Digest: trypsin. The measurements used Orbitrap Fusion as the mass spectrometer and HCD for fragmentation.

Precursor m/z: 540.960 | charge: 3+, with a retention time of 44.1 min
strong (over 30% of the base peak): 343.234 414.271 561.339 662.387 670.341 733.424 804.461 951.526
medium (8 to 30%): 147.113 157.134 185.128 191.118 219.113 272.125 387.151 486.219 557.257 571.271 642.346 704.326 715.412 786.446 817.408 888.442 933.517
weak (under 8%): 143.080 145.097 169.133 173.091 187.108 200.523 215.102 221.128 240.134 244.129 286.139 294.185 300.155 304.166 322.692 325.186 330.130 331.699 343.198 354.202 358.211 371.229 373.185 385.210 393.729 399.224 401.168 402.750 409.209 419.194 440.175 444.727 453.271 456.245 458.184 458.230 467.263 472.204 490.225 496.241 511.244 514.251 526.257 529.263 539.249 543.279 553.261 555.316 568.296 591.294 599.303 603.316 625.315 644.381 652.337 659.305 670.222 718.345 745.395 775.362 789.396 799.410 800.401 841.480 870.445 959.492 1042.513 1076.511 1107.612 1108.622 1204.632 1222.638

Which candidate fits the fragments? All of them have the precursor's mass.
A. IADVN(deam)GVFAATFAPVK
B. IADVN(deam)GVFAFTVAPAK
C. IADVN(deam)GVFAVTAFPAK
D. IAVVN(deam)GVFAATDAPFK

A
For the b and y ions, the match counts are 19 for A, 14 for B, 14 for C and 4 for D.

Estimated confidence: confident
Marked peaks: 143.080 [internal AA] | 145.097 [internal AT-CO] | 147.113 [y1] | 157.134 [a2] | 173.091 [internal AT] | 185.128 [b2] | 187.108 [internal DV-CO] | 191.118 [internal FA-CO] | 215.102 [internal DV] | 219.113 [internal FA] | 244.129 [internal AAT] | 272.125 [internal VN(deam)G] | 286.139 [internal ADV] | 300.155 [b3] | 304.166 [internal GVF] | 322.692 [y6-H2O^2] | 330.130 [internal DVN(deam)] | 331.699 [y6^2] | 343.234 [y3] | 358.211 [y7-H2O^2] | 371.229 [a4] | 387.151 [internal DVN(deam)G] | 393.729 [y8-H2O^2] | 399.224 [b4] | 401.168 [internal ADVN(deam)] | 414.271 [y4] | 419.194 [internal N(deam)GVF] | 467.263 [y9-H2O^2] | 496.241 [b5-H2O] | 514.251 [b5] | 543.279 [a6] | 553.261 [b6-H2O] | 561.339 [y5] | 571.271 [b6] | 603.316 [y12-NH3^2] | 642.346 [a7] | 644.381 [y6-H2O] | 662.387 [y6] | 670.341 [b7] | 715.412 [y7-H2O] | 733.424 [y7] | 745.395 [y15-H2O^2] | 786.446 [y8-H2O] | 804.461 [y8] | 817.408 [b8] | 888.442 [b9] | 933.517 [y9-H2O] | 951.526 [y9] | 1042.513 [b11-H2O] | 1107.612 [y11] | 1108.622 [y11 13C] | 1204.632 [y12-H2O] | 1222.638 [y12]